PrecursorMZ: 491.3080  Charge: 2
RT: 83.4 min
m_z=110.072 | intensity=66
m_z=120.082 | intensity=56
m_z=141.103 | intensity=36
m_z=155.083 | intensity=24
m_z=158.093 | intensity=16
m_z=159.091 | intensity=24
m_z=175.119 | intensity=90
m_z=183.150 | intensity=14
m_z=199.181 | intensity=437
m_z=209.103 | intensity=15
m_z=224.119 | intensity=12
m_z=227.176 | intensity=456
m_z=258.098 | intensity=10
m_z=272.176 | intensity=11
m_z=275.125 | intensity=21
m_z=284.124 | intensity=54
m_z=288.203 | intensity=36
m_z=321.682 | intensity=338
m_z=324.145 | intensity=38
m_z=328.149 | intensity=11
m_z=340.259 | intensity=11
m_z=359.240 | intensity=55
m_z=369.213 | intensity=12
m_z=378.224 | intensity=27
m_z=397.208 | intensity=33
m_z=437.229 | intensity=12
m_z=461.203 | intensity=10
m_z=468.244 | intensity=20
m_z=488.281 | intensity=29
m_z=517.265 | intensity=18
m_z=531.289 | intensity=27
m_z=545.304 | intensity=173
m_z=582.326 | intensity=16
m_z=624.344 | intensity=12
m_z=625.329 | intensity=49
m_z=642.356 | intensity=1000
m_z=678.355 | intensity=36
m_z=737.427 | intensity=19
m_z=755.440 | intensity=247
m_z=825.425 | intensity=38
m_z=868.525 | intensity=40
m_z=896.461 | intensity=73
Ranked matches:
- LLLPGELAR (99%)
PTMs: none | Chemical formula: C45H80N12O12 | Mass error: -0.4 ppm | Matched intensity: 84% | Backbone bonds with an ion: 7 of 8 | Stretches of unproven order: L7-A8
Ion assignments:
mz,ion
642.356,y(6)
227.176,b(2)
199.181,a(2)
321.682,y(6)^2+
755.440,y(7)
545.304,y(5)
175.119,y(1)
359.240,y(3)
284.124,PGE internal
625.329,y(6)-NH3
868.525,y(8)
397.208,LPGE internal
488.281,y(4)
378.224,y(7)^2+
155.083,PG internal
468.244,PGELA internal
737.427,y(7)-H2O
158.093,y(1)-NH3
624.344,y(6)-H2O
340.259,b(3)
Likely also present: IWHHAFFNELR, 3+, precursor 490.59. Ions: y(2) 288.203, b(3) 437.229, y(4) 531.289, y(5) 678.355, y(6) 825.425, y(7) 896.461

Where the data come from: The sample analysed here came from Paramecium tetraurelia. The digesting enzyme was trypsin. The instrument in this experiment was Q Exactive.